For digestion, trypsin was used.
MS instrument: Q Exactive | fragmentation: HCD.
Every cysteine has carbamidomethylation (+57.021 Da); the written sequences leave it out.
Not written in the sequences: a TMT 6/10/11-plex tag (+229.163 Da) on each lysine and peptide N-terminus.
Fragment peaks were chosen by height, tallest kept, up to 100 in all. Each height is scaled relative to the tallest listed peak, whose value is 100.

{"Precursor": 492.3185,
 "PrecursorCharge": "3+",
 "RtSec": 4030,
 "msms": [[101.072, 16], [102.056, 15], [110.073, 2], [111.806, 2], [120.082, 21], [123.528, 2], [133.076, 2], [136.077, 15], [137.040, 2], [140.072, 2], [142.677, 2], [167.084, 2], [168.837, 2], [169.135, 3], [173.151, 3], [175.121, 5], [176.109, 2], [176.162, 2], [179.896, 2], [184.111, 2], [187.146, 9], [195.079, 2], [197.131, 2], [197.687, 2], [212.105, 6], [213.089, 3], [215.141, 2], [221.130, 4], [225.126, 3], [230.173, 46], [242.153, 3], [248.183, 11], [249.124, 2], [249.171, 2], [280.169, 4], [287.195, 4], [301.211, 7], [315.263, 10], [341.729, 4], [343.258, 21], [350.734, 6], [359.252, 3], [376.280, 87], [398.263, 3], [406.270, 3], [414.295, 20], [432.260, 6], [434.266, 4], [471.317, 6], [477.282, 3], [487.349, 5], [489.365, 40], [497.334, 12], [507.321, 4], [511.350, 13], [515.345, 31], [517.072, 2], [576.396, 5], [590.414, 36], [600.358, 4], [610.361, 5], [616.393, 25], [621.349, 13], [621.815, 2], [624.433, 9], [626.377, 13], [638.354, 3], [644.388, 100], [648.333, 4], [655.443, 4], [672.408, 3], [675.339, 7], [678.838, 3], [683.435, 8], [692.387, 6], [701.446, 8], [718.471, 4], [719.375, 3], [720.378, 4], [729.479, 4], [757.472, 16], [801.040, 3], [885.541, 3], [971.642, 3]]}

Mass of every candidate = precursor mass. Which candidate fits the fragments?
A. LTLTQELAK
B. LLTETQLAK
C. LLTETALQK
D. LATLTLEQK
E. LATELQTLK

Best fit: E
Count the b and y ions that match: 2 for A, 2 for B, 2 for C, 5 for D and 10 for E.

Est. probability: 99%
Assignments: Imm-Q 101.072 | Imm-E 102.056 | internal TL-CO 187.146 | internal TL-H2O 197.131 | internal TL 215.141 | intact tag 230.173 | internal LQ 242.153 | y3-NH3^2+ 287.195 | a1 315.263 | b1 343.258 | y4-H2O^2+ 350.734 | y1-NH3 359.252 | y1 376.280 | b2 414.295 | a3 487.349 | y2 489.365 | b3-H2O 497.334 | b3 515.345 | y3 590.414 | a4 616.393 | b4-H2O 626.377 | b4 644.388 | y4-NH3 701.446 | y4 718.471 | a5 729.479 | b5 757.472 | b6 885.541